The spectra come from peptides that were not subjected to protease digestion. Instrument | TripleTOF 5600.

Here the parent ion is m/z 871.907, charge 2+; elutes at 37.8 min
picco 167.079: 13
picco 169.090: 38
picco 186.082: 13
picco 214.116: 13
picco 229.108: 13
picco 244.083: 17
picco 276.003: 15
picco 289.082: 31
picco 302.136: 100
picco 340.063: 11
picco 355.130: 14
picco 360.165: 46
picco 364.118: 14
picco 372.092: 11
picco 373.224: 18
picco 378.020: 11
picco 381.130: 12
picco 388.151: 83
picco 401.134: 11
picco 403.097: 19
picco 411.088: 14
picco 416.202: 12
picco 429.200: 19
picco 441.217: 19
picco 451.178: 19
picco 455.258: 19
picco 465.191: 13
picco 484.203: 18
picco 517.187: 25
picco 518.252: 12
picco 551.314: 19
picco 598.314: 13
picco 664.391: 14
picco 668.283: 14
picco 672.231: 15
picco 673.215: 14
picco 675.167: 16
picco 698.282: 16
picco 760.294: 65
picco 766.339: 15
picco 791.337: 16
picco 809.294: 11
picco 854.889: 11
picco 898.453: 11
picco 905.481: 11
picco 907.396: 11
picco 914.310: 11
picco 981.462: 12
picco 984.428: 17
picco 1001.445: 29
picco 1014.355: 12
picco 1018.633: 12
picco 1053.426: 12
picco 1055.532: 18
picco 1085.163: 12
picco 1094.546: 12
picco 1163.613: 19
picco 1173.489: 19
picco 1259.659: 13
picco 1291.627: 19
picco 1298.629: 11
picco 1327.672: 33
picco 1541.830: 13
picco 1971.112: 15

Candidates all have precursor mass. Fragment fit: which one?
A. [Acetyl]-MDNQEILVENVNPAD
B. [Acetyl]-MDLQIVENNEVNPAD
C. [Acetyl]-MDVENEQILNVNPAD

C, sequence [Acetyl]-MDVENEQILNVNPAD.

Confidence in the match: 99%
Explained peaks: 302.136: y3, 289.082: b2, 388.151: b3, 517.187: b4, 760.294: b6, 1001.445: b8, 1327.672: b11, 1094.546: y10-18, 984.428: b8-17, 360.165: a3